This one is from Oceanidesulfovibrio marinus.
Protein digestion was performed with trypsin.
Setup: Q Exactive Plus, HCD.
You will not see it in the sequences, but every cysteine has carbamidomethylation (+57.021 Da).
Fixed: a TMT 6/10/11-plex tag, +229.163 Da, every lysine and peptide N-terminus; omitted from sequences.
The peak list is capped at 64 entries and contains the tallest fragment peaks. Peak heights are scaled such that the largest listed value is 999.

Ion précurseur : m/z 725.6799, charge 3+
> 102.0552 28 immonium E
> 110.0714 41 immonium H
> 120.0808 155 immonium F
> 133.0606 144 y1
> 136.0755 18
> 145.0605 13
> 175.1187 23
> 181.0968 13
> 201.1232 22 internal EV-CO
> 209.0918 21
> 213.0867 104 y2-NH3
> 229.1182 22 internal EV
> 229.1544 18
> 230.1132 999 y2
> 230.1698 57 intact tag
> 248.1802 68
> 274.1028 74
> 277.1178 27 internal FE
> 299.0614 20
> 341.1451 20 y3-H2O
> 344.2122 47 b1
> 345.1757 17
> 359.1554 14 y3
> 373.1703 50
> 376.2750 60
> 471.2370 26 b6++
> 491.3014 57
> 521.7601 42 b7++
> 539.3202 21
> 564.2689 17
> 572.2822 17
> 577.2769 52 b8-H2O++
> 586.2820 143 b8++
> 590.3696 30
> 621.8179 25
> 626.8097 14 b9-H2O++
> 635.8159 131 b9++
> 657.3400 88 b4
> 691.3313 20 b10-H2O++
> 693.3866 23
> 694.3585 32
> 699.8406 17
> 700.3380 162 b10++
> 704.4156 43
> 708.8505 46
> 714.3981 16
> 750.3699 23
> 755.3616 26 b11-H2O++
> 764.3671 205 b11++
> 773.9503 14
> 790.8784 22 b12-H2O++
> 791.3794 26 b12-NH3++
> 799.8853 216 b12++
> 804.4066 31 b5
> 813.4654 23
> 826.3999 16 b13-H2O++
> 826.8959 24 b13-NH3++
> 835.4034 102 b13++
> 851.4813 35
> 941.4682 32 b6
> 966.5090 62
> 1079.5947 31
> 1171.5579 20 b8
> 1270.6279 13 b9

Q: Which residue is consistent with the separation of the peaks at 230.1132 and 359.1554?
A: Difference 129.0422, in line with glutamate (E) (residue mass 129.0426).

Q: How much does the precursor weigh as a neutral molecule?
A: Mass (neutral) 2174.018 Da, computed as (m/z − 1.00728) × 3.

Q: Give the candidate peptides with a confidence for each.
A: NPTDFHTEVEQAAFEPN (0.99)